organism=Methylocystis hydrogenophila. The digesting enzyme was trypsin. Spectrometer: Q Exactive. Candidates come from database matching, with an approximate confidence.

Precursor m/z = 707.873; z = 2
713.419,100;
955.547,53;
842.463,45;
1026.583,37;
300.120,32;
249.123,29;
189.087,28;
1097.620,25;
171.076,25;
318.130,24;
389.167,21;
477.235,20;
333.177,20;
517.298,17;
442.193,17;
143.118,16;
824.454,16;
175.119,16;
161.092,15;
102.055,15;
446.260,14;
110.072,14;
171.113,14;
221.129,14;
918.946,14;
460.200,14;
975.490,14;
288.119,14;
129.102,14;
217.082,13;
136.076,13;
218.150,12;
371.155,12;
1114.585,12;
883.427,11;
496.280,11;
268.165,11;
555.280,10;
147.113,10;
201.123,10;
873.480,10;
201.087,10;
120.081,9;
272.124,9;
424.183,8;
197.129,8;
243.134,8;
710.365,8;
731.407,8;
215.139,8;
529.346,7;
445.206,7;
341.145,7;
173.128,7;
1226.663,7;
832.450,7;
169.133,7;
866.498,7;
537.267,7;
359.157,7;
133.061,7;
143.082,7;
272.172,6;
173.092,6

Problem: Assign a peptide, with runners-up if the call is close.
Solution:
  TSEAALEPVAIDAK - 0.99

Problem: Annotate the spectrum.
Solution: [(713.419, "y7"), (955.547, "y9"), (842.463, "y8"), (1026.583, "y10"), (300.120, "b3-H2O"), (189.087, "b2"), (1097.620, "y11"), (171.076, "b2-H2O"), (318.130, "b3"), (389.167, "b4"), (333.177, "y3"), (517.298, "y5"), (442.193, "b5-H2O"), (143.118, "internal VA-CO"), (824.454, "y8-H2O"), (161.092, "a2"), (102.055, "E immonium"), (446.260, "y4"), (171.113, "internal VA"), (460.200, "b5"), (288.119, "internal SEA"), (129.102, "y1-H2O"), (217.082, "internal SE"), (218.150, "y2"), (371.155, "b4-H2O"), (496.280, "internal PVAID"), (268.165, "internal PVA"), (555.280, "b6-H2O"), (147.113, "y1"), (201.123, "y2-NH3"), (201.087, "internal EA"), (272.124, "internal EAA"), (197.129, "internal PV"), (243.134, "internal LE"), (215.139, "internal LE-CO"), (1226.663, "y12"), (169.133, "internal PV-CO"), (359.157, "internal SEAA"), (143.082, "internal AA"), (173.092, "internal EA-CO")]

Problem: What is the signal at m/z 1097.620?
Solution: m/z 1097.620 is labelled y11, which refers to the last 11 residues (AALEPVAIDAK), charge 1+.